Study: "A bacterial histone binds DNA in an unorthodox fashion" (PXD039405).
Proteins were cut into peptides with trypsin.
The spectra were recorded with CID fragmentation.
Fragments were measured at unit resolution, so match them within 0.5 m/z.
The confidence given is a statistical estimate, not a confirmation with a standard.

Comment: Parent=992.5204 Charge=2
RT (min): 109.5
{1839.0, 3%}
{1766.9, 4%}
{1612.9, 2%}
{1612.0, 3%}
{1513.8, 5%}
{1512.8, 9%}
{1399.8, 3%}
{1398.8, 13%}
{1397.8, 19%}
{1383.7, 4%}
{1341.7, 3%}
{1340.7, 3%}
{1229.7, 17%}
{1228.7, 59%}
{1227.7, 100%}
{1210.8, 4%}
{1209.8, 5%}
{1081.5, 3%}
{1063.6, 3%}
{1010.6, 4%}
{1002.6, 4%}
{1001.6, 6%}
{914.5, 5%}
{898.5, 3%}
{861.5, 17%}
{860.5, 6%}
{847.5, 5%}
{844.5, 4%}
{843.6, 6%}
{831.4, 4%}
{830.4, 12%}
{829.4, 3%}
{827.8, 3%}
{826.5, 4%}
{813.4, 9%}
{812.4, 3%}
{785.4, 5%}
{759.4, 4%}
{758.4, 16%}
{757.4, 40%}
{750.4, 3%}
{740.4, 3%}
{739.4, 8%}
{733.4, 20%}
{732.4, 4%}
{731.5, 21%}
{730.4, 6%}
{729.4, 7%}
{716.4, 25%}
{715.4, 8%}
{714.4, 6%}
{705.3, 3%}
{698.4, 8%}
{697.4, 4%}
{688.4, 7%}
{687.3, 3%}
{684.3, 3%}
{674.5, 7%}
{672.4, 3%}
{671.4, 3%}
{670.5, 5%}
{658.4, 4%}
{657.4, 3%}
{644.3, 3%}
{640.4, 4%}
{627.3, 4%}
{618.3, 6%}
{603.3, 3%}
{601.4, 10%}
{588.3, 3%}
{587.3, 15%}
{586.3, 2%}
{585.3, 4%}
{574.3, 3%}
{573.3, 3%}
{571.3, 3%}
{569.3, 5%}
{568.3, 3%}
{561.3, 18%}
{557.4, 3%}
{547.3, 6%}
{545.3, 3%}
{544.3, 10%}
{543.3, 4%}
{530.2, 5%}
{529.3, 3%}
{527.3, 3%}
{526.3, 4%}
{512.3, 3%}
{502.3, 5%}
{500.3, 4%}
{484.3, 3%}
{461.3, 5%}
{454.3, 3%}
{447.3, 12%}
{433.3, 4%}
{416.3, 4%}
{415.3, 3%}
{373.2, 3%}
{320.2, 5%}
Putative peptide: KEDVDGLPEGTLEGAAALAK 0.98
Modified residues: none
Chemical formula: C85H142N22O32
Calculated mass: 1983.0161 Da
Precursor mass error: +5.1 ppm
Intensity explained: 49%
Protein: Peptidyl-dipeptidase (dcp, Q6MII6)
Annotation: 544.3 y6, 601.4 y7, 730.4 y8, 843.6 y9, 1001.6 y11, 1227.7 y13, 1340.7 y14, 1397.8 y15, 1512.8 y16, 1612.0 y17, 373.2 b3, 587.3 b5, 644.3 b6, 757.4 b7, 1383.7 b13, 1766.9 b18, 526.3 y6-H2O, 454.3 b4-H2O, 569.3 b5-H2O, 627.3 b6-NH3, 739.4 b7-H2O, 729.4 a7, 545.3 y6 13C, 588.3 b5 13C, 758.4 b7 13C, 844.5 y9 13C, 1002.6 y11 13C, 1228.7 y13 13C, 1398.8 y15 13C, 1513.8 y16 13C, 1612.9 y17 13C